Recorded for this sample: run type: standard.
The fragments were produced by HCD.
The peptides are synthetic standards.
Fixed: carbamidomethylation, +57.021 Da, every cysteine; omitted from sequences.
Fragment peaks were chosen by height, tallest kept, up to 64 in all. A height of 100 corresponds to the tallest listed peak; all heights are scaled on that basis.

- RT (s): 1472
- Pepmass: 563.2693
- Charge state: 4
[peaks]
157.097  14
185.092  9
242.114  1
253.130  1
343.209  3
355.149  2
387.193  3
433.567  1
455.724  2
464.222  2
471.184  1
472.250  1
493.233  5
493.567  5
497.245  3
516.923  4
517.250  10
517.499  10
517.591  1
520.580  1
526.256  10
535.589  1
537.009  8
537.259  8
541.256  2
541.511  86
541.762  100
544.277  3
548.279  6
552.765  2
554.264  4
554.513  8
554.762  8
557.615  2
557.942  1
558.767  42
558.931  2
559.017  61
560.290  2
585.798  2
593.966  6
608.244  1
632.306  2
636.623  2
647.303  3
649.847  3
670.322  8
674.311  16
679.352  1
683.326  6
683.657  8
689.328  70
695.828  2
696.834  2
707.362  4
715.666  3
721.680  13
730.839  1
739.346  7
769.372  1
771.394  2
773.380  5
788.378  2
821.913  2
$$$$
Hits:
1. SPGNDHTQDKFLHVDSEAPR	0.99
Modified residues: none | Formula: C95H144N30O34 | Calculated mass: 2249.0461 Da | Backbone bonds with an ion: 15 of 19 | Observed mass: 2249.048 Da | Residues whose order the peaks leave open: F11-L12, D15-S16, A18-R20
Fragment matches: 157.10: a2; 185.09: b2; 242.11: b3; 343.21: y3; 355.15: b7++; 387.19: y7++; 433.57: y11+++; 455.72: y8++; 471.18: b5; 472.25: y4; 493.23: b13+++; 493.57: b13+++ iso1; 517.25: y18++++; 517.50: y18++++ iso1; 526.26: b14+++; 541.51: y19++++; 541.76: y19++++ iso1; 548.28: y14+++; 558.77: parent-H2O++++; 559.02: parent-NH3++++; 585.80: y10++; 593.97: y15+++; 608.24: b6; 632.31: y16+++; 636.62: b17+++; 649.85: y11++; 670.32: y17+++; 674.31: y6; 689.33: y18+++; 707.36: y12++; 721.68: y19+++; 730.84: b13-NH3++; 739.35: b13++; 771.39: y13++; 773.38: y7; 821.91: y14++